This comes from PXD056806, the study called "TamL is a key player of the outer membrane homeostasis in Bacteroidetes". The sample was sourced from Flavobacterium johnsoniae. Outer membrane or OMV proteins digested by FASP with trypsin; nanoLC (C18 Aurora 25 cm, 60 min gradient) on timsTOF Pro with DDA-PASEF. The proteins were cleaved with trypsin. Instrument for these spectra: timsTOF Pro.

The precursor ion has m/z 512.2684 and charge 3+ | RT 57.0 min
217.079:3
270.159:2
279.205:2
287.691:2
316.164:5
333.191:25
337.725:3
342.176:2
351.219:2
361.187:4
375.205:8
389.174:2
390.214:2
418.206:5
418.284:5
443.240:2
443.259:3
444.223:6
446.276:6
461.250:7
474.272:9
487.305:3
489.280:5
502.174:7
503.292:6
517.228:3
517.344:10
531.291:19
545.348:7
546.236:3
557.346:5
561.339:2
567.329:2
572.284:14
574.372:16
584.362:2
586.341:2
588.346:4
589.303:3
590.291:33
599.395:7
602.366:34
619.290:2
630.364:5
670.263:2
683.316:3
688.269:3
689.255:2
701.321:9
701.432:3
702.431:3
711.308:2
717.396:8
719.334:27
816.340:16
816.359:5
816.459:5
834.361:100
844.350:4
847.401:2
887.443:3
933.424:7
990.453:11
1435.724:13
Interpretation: VKFGIGVDEEQWK
Confidence in the match: 0.99
Modifications: none
Theoretical neutral mass: 1533.7827 Da
Matched intensity: 66%
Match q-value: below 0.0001
Observed mass: 1533.783 Da
Stretches of unproven order: K2-I5, W12-K13
Identified fragments:
  316.164 y2-NH3
  333.191 y2
  351.219 b7++
  443.240 y3-H2O
  444.223 y3-NH3
  446.276 KFGI internal
  461.250 y3
  502.174 DEEQ internal
  545.348 b5
  572.284 y4-H2O
  574.372 a6
  584.362 b6-H2O
  590.291 y4
  602.366 b6
  701.321 y5-H2O
  701.432 b7
  719.334 y5
  816.359 y6-H2O
  816.459 b8
  834.361 y6
  933.424 y7
  990.453 y8
  1435.724 y12